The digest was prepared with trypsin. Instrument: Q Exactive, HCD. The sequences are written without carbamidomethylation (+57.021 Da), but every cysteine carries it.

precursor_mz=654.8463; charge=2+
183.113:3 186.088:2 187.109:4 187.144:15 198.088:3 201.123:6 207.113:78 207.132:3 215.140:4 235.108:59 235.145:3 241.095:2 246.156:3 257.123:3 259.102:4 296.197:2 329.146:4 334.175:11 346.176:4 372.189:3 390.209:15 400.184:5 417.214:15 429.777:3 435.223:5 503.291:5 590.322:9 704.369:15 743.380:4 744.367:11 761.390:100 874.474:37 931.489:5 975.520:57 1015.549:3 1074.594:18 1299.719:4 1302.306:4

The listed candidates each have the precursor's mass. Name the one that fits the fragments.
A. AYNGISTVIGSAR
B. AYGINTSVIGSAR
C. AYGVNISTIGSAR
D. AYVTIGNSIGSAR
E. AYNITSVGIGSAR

D, peptide AYVTIGNSIGSAR.

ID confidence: 99%
Peak identities:
- 761.390: y8
- 207.113: a2
- 235.108: b2
- 975.520: y10
- 874.474: y9
- 1074.594: y11
- 704.369: y7
- 390.209: y4
- 187.144: int TI-CO
- 417.214: b4-H2O
- 744.367: y8-NH3
- 334.175: b3
- 590.322: y6
- 201.123: int VT
- 503.291: y5
- 435.223: b4
- 743.380: y8-H2O
- 259.102: int GNS
- 215.140: int TI
- 372.189: y8-H2O 2+
- 246.156: y2
- 183.113: int VT-H2O